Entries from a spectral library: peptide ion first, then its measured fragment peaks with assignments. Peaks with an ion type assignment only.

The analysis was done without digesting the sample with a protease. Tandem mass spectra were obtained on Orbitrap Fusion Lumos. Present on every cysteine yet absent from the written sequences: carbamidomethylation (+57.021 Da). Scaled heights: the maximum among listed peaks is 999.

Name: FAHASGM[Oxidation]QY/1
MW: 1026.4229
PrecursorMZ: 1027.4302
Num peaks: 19
110.07 815 immonium H
310.14 42 y2
328.17 45 a3
356.17 999 b3
399.21 125 a4
427.21 271 b4
486.24 52 a5
496.23 87 b5-18
514.24 133 b5
543.27 55 a6
553.25 72 b6-18
571.26 148 b6
654.30 129 b7-64
718.30 88 b7
745.33 282 y7-64
782.35 90 b8-64
809.32 63 y7
816.36 54 y8-64
846.35 44 b8
Estimated confidence: 99%

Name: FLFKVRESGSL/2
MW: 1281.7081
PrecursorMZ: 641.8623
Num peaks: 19
120.08 112 immonium F
132.10 19 y1
219.13 21 y2
233.16 167 a2
261.16 108 b2
276.17 23 internal-FK
502.78 10 y9-18^2
504.29 13 b8^2
635.39 15 b5
648.33 41 y6
729.39 14 y7-18
747.40 145 y7
875.49 247 y8
1004.55 16 y9-18
1022.56 635 y9
1064.59 13 b9
1135.64 135 y10
1151.62 54 b10
1282.71 999 p
Estimated confidence: 99%

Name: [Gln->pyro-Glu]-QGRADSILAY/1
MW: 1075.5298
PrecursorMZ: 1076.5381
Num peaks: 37
112.09 12 immonium R-17
173.13 11 internal-SI-28
182.08 16 y1
185.13 23 internal-LA
201.12 13 internal-SI
203.07 12 internal-DS
227.18 10 internal-IL
253.12 25 y2
256.09 10 internal-ADS-18
274.10 14 internal-ADS
297.17 29 a3
298.14 14 internal-DSI-18
314.21 17 internal-SIL
316.15 16 internal-DSI
325.16 135 b3
343.17 16 internal-RAD
368.20 63 a4
396.20 46 b4
429.23 11 internal-DSIL
494.20 346 b5-17
511.23 999 b5
570.26 46 a6
580.24 28 b6-18
581.23 384 b6-17
598.26 147 b6
683.34 151 a7
693.33 11 b7-18
694.32 72 b7-17
711.34 108 b7
796.43 168 a8
807.40 43 b8-17
824.42 224 b8
867.47 191 a9
878.44 17 b9-17
895.46 240 b9
908.48 28 y8
1058.52 191 p-18
Estimated confidence: 99%